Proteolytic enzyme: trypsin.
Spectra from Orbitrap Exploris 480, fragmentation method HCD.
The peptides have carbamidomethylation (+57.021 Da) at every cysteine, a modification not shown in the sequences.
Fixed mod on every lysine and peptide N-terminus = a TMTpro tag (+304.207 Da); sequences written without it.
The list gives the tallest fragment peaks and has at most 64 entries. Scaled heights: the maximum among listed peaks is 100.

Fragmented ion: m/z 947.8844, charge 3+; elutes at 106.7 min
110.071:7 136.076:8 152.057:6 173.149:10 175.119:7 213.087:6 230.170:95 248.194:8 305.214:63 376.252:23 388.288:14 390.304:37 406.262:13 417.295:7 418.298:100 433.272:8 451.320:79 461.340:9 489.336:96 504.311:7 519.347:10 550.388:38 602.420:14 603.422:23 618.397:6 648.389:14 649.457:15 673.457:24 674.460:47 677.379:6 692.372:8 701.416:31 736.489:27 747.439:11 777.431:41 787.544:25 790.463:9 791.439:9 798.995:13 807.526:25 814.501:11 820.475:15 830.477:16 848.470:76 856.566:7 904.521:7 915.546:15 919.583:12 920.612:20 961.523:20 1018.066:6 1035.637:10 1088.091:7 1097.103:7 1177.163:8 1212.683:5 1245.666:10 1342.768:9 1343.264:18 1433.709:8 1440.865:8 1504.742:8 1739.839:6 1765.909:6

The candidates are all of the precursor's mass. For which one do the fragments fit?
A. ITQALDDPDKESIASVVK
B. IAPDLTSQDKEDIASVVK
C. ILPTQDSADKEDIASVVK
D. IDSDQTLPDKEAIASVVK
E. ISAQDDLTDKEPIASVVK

The answer is B. Number of matched b and y ions: 12 for A, 19 for B, 14 for C, 11 for D and 12 for E.

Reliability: 0.99
Ion assignments:
418.298: b1
489.336: b2
451.320: y1
305.214: tag ion
550.388: y2
390.304: a1
701.416: b4
736.489: y4
807.526: y5
920.612: y6
961.523: b12++
830.477: b10-H2O++
649.457: y3
915.546: b6
798.995: y9++
814.501: b5
1245.666: b9
1035.637: y7
461.340: a2
790.463: internal KEDI
1177.163: y16++
1088.091: b15-H2O++
1097.103: b15++
1018.066: b13++
677.379: internal DKE
213.087: internal PD
1212.683: y17++